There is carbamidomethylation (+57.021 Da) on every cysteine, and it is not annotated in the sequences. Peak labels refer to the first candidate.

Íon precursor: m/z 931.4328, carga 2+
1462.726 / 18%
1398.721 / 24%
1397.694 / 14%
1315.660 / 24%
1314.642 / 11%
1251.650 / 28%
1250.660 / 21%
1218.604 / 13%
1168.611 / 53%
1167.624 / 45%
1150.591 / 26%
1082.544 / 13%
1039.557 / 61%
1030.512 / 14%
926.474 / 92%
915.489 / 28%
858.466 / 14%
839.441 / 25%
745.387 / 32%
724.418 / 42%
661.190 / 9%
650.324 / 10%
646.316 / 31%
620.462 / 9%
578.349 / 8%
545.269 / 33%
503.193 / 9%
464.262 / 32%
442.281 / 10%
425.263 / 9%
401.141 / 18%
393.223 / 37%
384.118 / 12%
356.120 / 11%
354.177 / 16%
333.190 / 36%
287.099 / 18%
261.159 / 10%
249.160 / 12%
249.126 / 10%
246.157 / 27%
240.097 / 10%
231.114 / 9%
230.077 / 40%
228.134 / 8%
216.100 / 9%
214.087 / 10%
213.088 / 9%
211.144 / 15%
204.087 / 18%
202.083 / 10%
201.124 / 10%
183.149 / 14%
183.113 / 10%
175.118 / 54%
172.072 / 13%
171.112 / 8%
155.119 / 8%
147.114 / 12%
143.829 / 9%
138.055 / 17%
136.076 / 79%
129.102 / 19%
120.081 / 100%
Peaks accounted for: [(120.08, "imm. F"), (172.07, "internal GN"), (175.12, "y1"), (183.11, "internal LS-18"), (201.12, "internal LS"), (202.08, "a2"), (230.08, "b2"), (246.16, "y2"), (261.16, "internal FL"), (287.10, "b3"), (384.12, "b4-17"), (393.22, "y3"), (401.14, "b4"), (464.26, "y4"), (724.42, "y6"), (839.44, "y7"), (926.47, "y8"), (1039.56, "y9"), (1150.59, "y10-17"), (1167.62, "y10"), (1250.66, "y11-64"), (1314.64, "y11")]
Likeliest peptide: NDGNFM[Oxidation]QLSDFLAFAR
How sure: confident
Formula: C82H120N22O26S
Theoretical neutral mass: 1860.8465 Da
Intensity explained: 49%
Organism: Olea europaea
Measured neutral mass: 1860.851 Da

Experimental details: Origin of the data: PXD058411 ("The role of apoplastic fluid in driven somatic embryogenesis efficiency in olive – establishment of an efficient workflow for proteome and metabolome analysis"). The sample originates from Olea europaea subsp. europaea. The study develops a workflow to analyse proteins and metabolites secreted by olive embryogenic cultures into their liquid conditioned medium, to explore factors affecting somatic embryogenesis competence. Secreted proteins were concentrated by lyophilization, precipitated, and identified by LC-MS/MS, while metabolites were profiled by NMR against fresh control medium. Sample details: strain: cultivar Galega vulgar, embryogenic line; material: conditioned culture medium (secretome). Protease for the digest: trypsin. MS/MS acquired on Orbitrap Exploris 240.